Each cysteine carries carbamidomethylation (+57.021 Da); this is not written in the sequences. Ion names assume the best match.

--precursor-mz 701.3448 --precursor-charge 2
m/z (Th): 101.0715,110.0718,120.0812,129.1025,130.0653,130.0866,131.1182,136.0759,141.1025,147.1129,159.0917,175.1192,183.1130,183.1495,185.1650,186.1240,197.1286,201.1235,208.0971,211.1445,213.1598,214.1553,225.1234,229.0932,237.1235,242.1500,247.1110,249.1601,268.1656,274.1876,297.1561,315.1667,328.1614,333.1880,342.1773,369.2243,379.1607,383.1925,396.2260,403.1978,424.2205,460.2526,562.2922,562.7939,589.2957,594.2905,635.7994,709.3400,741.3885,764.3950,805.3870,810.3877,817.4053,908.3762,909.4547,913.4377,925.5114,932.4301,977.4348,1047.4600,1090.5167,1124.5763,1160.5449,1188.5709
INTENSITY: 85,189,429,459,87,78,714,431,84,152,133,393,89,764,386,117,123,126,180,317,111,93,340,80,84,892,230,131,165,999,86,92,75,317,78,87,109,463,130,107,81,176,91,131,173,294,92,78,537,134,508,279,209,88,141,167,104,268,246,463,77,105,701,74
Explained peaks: 274.1876 -> y2; 242.1500 -> b2; 1160.5449 -> y10; 1047.4600 -> y9; 175.1192 -> y1; 225.1234 -> b2-NH3; 932.4301 -> y8; 817.4053 -> y7; 460.2526 -> y4; 589.2957 -> y5; 214.1553 -> a2; 635.7994 -> y11-H2O^2+; 101.0715 -> imm Q
Likeliest peptide: LQLDDDLEADVR
Conf.: high, 99%
Mods: none | Cleavages seen: 8 of 11 | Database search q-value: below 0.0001 | Protein match: Sorting nexin-30 (snx30, A0A8P4KTD8) | Protein positions: 66-77 | Protein's organism: Dicentrarchus labrax | Order not fixed by the main ion series: L1-Q2, D6-L7, A9-D10

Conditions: This one is from Dicentrarchus labrax. Sample details: material: liver; time: 85 days of feeding. Digestion: trypsin. For these measurements the instrument was Q Exactive.